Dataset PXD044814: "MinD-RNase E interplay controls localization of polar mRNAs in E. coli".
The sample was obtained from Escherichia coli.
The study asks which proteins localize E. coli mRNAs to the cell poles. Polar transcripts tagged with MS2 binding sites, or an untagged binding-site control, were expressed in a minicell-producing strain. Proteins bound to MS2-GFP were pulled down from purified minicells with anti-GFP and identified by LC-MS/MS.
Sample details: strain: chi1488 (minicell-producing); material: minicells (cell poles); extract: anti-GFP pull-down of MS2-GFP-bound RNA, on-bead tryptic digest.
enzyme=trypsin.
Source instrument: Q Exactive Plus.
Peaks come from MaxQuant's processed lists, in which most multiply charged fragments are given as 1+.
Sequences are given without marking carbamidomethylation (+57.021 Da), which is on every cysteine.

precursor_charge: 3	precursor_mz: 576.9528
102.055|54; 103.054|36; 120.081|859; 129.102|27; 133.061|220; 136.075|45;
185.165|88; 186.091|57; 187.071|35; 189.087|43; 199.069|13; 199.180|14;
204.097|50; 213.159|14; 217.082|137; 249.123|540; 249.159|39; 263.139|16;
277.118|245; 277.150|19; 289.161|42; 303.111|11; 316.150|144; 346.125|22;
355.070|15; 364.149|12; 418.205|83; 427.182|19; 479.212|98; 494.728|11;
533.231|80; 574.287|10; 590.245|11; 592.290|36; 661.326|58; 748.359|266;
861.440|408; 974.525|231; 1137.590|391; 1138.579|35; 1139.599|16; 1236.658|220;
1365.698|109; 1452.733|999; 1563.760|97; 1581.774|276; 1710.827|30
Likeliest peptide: FESEVYILSKDEGGR (0.99)
Modified residues: none | Chemical formula: C76H117N19O27 | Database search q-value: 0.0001 | From protein: Elongation factor Tu (tufA, P0A6N3) | Protein's organism: Escherichia coli | Neutral mass: 1727.837 Da
Matched peaks: 289.161 -> y(3), 418.205 -> y(4), 533.231 -> y(5), 661.326 -> y(6), 748.359 -> y(7), 861.440 -> y(8), 974.525 -> y(9), 1137.590 -> y(10), 1236.658 -> y(11), 1365.698 -> y(12), 1452.733 -> y(13), 1581.774 -> y(14), 277.118 -> b(2), 364.149 -> b(3), 1563.760 -> y(14)-H2O, 249.123 -> a(2), 187.071 -> EG internal, 189.087 -> ES-CO internal, 199.069 -> ES-H2O internal, 217.082 -> ES internal, 263.139 -> VY internal, 316.150 -> SEV internal, 346.125 -> ESE internal, 479.212 -> SEVY internal, 102.055 -> imm. E, 120.081 -> imm. F, 136.075 -> imm. Y